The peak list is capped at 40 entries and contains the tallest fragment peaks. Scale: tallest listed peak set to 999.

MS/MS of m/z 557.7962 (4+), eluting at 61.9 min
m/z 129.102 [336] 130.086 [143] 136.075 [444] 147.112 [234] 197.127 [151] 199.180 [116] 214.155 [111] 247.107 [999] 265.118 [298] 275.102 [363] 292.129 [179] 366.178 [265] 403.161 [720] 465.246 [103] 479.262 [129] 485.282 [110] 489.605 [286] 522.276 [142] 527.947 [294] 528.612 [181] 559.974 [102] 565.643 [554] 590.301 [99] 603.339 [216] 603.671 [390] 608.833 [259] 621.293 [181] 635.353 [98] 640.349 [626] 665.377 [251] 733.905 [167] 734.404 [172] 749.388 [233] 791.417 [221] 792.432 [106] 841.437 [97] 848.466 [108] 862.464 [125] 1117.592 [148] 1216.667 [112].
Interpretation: EYQIIDHLVGPTLKDEVMK
P(correct): 0.99
Share of listed intensity explained: 71%; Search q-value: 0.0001; Measured neutral mass: 2227.156 Da; Order taken from the database: E1-Q3, G10-T12, D15-M18
Interpreted peaks: 129.102 y1-H2O | 130.086 y1-NH3 | 136.075 Imm-Y | 147.112 y1 | 265.118 a2 | 275.102 b2-H2O | 292.129 YQ internal | 366.178 IDH internal | 403.161 b3-H2O | 465.246 DHLV internal | 479.262 IIDH internal | 489.605 y13+++ | 522.276 y9-NH3++ | 527.947 y14+++ | 565.643 y15+++ | 603.339 y16+++ | 603.671 y16+++ isotope | 608.833 y11++ | 621.293 y5 | 665.377 y12++ | 733.905 y13++ | 734.404 y13++ isotope | 749.388 y6 | 791.417 y14++ | 862.464 y7 | 1117.592 y10 | 1216.667 y11

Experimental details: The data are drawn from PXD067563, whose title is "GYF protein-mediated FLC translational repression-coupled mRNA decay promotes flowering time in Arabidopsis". The sample originates from Arabidopsis thaliana. Recorded for this sample: material: seedlings; time: 1 week old; genotype: wild type; treatment: GFP-Trap pull-down; extract: GFP-Trap immunoprecipitate, on-bead digest. Digestion protease: trypsin. The spectra come from Orbitrap Eclipse, and fragmentation was by HCD.